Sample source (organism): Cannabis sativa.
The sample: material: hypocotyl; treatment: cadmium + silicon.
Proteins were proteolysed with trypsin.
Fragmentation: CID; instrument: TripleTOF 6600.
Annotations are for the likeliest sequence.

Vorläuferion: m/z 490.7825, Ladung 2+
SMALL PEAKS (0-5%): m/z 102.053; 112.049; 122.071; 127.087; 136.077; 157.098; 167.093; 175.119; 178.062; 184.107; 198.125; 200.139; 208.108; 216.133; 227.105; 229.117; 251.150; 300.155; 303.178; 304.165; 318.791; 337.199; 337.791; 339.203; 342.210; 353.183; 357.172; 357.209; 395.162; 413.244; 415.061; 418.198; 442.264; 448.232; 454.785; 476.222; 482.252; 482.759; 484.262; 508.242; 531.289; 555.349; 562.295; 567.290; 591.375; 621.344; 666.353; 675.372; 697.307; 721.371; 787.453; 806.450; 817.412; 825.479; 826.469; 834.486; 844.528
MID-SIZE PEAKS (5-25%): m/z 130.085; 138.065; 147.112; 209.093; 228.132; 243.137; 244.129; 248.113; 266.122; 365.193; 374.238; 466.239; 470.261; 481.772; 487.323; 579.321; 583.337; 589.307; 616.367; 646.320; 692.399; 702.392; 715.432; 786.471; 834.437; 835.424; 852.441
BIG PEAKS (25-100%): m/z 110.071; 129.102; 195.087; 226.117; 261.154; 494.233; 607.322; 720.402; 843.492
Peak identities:
m/z 147.11: y1+
m/z 261.15: y2+
m/z 374.24: y3+
m/z 487.32: y4+
m/z 616.37: y5+
m/z 715.43: y6+
m/z 786.47: y7+
m/z 843.49: y8+
m/z 195.09: b2+
m/z 266.12: b3+
m/z 365.19: b4+
m/z 494.23: b5+
m/z 607.32: b6+
m/z 304.17: b6++
m/z 720.40: b7+
m/z 834.44: b8+
m/z 129.10: y1-H2O+
m/z 130.09: y1-NH3+
m/z 244.13: y2-NH3+
m/z 357.21: y3-NH3+
m/z 825.48: y8-H2O+
m/z 826.47: y8-NH3+
m/z 413.24: y8-H2O++
m/z 248.11: b3-H2O+
m/z 476.22: b5-H2O+
m/z 589.31: b6-H2O+
m/z 702.39: b7-H2O+
m/z 817.41: b8-NH3+
m/z 167.09: a2+
m/z 337.20: a4+
m/z 466.24: a5+
m/z 579.32: a6+
m/z 806.45: a8+
m/z 481.77: p-H2O++
m/z 200.14: internal-LN-CO
m/z 228.13: internal-LN
m/z 229.12: internal-VE
m/z 300.16: internal-AVE
m/z 470.26: internal-ELLN
m/z 102.05: imm. E
m/z 110.07: imm. H
Assignment: HGAVELLNK
Chance of being right: 0.99
Modified residues: none
Elemental formula: C43H73N13O13
Mass error: +5.5 ppm
Share of listed intensity explained: 83%
Bonds covered: 8 of 8
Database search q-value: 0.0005
Neutral mass: 979.550 Da
Order taken from the database: none